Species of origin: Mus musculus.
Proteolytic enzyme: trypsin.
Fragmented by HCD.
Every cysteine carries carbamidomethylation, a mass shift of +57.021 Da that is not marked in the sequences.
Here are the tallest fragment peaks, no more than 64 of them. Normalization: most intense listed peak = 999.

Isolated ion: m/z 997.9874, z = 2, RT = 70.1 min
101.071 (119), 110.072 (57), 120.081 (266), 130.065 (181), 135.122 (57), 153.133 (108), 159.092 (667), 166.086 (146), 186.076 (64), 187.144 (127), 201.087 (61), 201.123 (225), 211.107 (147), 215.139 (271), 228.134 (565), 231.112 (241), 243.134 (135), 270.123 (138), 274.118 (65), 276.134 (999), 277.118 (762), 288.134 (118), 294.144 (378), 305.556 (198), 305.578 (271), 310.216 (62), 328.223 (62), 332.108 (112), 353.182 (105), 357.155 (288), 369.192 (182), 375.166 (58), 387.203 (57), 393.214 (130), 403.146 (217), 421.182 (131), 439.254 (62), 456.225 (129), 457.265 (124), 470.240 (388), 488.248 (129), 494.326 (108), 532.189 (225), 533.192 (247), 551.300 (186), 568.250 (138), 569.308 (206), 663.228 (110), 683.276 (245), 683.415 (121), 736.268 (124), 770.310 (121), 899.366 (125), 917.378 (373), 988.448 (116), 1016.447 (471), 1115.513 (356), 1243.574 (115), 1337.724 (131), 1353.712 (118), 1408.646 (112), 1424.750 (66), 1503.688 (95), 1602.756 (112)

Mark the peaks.
immonium Q at 101.071 | immonium H at 110.072 | immonium F at 120.081 | immonium W at 159.092 | y1 at 166.086 | b2 at 201.123 | y2-H2O at 276.134 | y2-NH3 at 277.118 | y2 at 294.144 | internal-SWT-H2O at 357.155 | b3-H2O at 369.192 | internal-SWT at 375.166 | b3 at 387.203 | y3 at 393.214 | internal-PEGH at 421.182 | b4-H2O at 470.240 | b4 at 488.248 | internal-PEGHF at 568.250 | b5-H2O at 569.308 | internal-PEGHFD at 683.276 | y12 at 1408.646 | b13 at 1503.688 | b14 at 1602.756

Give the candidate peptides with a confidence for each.
#1 LSWTVPEGHFDSFVVQF	0.99